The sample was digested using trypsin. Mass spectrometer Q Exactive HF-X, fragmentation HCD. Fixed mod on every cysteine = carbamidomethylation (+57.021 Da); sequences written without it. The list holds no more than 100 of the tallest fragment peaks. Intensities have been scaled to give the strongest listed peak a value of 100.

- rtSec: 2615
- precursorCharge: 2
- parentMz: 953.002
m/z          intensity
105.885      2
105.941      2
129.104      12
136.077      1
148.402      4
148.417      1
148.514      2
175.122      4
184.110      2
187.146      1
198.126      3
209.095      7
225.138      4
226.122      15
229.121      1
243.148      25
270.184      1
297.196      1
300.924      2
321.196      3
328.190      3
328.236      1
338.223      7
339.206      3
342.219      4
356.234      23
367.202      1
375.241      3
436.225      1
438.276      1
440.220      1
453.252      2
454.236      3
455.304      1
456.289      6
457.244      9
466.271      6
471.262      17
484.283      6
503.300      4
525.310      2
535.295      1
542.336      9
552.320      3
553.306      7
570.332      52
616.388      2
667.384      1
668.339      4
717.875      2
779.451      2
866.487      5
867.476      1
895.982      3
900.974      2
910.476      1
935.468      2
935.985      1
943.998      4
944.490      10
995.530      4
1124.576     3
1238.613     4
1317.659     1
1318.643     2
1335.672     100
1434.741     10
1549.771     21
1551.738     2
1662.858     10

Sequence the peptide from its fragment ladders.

Neutral precursor mass: 1903.989 Da, from m/z 953.002 at charge 2+.

Series: y; read from: C-terminus; start: water plus a proton (19.018):
y1 175.122: +156.104 = R
y3 375.241: +200.119 = maybe L/I + S, or T + V; order not shown
y4 503.300: +128.059 = Q
y5 616.388: +113.088 = L/I
y6 779.451: +163.063 = Y
y7 866.487: +87.036 = S
y8 995.530: +129.043 = E
y9 1124.576: +129.046 = E
y10 1238.613: +114.037 = N
y11 1335.672: +97.059 = P
y12 1434.741: +99.069 = V
y13 1549.771: +115.030 = D
y14 1662.858: +113.087 = L/I
Subtracting the last y ion from MH+: 242.14 = maybe E + L/I, or K + N; order not shown

b ions read from the N-terminal end; the starting point is a proton (1.007):
b2 243.148: +242.141 = maybe E + L/I, or K + N; order not shown
b3 356.234: +113.086 = L/I
b4 471.262: +115.028 = D
b5 570.332: +99.070 = V
b6 667.384: +97.052 = P
b8 910.476: +243.092 = maybe D + Q, or E + N, or G + W; order not shown

That gives [242.141 Da]LDVPNEESYLQ[200.119 Da]R; these steps do not settle the rest. L is written for L/I.

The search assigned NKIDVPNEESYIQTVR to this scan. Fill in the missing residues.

242.141 = NK (calculated 242.138)
200.119 = TV (calculated 200.116)
Whole peptide: calculated 1903.964 Da, measured 1903.989.

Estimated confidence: 99%
Peaks accounted for: 136.077 [immonium Y], 175.122 [y1+], 225.138 [b2-H2O+], 226.122 [b2-NH3+], 229.121 [int(ID)], 243.148 [b2+], 328.190 [int(IDV)], 328.236 [a3+], 338.223 [b3-H2O+], 339.206 [b3-NH3+], 356.234 [b3+], 375.241 [y3+], 440.220 [int(VPNE)], 453.252 [b4-H2O+], 454.236 [b4-NH3+], 456.289 [int(KIDV)], 471.262 [b4+], 503.300 [y4+], 542.336 [a5+], 552.320 [b5-H2O+], 553.306 [b5-NH3+], 570.332 [b5+], 616.388 [y5+], 667.384 [b6+], 668.339 [y11++], 717.875 [y12++], 779.451 [y6+], 866.487 [y7+], 895.982 [y15++], 910.476 [b8+], 943.998 [p-H2O++], 944.490 [p-NH3++], 995.530 [y8+], 1124.576 [y9+], 1238.613 [y10+], 1317.659 [y11-H2O+], 1318.643 [y11-NH3+], 1335.672 [y11+], 1434.741 [y12+], 1549.771 [y13+], 1662.858 [y14+]